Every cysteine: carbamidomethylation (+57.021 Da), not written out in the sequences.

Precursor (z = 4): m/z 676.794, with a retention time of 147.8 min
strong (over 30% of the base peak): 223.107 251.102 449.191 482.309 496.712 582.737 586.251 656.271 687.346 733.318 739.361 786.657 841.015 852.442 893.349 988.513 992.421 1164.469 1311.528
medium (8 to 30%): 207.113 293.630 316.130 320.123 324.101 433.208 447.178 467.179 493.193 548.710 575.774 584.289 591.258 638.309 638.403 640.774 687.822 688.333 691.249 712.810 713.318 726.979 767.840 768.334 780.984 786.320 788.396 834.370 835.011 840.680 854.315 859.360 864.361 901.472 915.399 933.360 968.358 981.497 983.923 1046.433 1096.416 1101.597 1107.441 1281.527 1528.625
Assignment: LAYCETHYNQLFGDVCFHCNR
Conf.: 0.99
Chemical formula: C117H166N34O35S3; Calculated mass: 2703.1417 Da; Cleavages seen: 14 of 20; Species: Homo sapiens; Precursor neutral mass: 2703.147 Da; Stretches of unproven order: C4-T6, Y8-Q10, C19-R21
Assigned peaks:
y3	449.191
y4	586.251
y4²⁺	293.630
y5	733.318
y6	893.349
y6²⁺	447.178
y7	992.421
y7²⁺	496.712
y8	1107.441
y9	1164.469
y9²⁺	582.737
y10	1311.528
y10²⁺	656.271
y11²⁺	712.810
y14²⁺	915.399
y15²⁺	983.923
y18³⁺	786.320
y19³⁺	840.680
y20³⁺	864.361
b10²⁺	640.774
y12-H2O²⁺	767.840
y12-NH3²⁺	768.334
internal FGD	320.123
internal YC	324.101
internal LFGD	433.208
y11²⁺ M+1	713.318
y18³⁺ M+1	786.657
y19³⁺ M+1	841.015

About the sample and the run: The sample derives from Homo sapiens. Recorded for this sample: material: peripheral blood mononuclear cell nuclear extract; treatment: none (nuclear proteome); extract: nuclear extract, FASP digest; method: label-free, SAX fractionation; fraction: SAX pH 5. Fragmentation was done with HCD.